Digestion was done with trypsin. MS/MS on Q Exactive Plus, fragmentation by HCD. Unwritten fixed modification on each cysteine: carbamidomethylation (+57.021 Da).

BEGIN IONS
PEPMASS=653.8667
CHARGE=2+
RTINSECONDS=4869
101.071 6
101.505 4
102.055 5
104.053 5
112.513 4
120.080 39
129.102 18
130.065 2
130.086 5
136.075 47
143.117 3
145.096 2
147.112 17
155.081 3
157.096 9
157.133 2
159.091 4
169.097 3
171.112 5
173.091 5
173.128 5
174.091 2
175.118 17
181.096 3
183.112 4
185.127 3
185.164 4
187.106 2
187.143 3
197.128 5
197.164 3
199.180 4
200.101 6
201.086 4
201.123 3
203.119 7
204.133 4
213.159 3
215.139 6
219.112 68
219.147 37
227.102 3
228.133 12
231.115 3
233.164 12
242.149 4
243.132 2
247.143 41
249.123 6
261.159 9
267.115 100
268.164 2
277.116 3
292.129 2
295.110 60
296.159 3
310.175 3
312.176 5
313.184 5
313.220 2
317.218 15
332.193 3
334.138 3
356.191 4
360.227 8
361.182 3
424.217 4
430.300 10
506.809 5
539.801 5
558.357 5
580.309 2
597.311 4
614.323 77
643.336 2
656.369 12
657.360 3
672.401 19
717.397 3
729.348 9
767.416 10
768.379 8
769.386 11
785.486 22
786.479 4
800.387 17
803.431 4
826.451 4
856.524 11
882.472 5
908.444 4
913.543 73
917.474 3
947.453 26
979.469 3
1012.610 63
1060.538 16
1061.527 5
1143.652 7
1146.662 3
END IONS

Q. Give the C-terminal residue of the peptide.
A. Residue: lysine (K).

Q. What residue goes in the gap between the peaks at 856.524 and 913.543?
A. Gap of 57.019 observed, consistent with residue mass 57.021 for glycine (G).

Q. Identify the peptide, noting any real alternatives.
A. YMVGALNQLGLK
Confidence in the match: good

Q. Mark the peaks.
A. 101.071 -> imm(Q), 104.053 -> imm(M), 129.102 -> y1-H2O+, 130.086 -> y1-NH3+, 136.075 -> imm(Y), 143.117 -> int LG-CO, 147.112 -> y1+, 157.096 -> int VG, 157.133 -> int AL-CO, 171.112 -> int LG, 185.127 -> int AL, 203.119 -> int MV-CO, 228.133 -> int LN, 231.115 -> int MV, 242.149 -> int QL, 267.115 -> a2+, 295.110 -> b2+, 317.218 -> y3+, 356.191 -> int LNQ, 430.300 -> y4+, 506.809 -> y10++, 558.357 -> y5+, 672.401 -> y6+, 785.486 -> y7+, 856.524 -> y8+, 913.543 -> y9+, 1012.610 -> y10+, 1143.652 -> y11+

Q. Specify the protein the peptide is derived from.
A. 3-phosphoshikimate 1-carboxyvinyltransferase (AXG93_93s1370, A0A176WSA0), residues 138 to 149.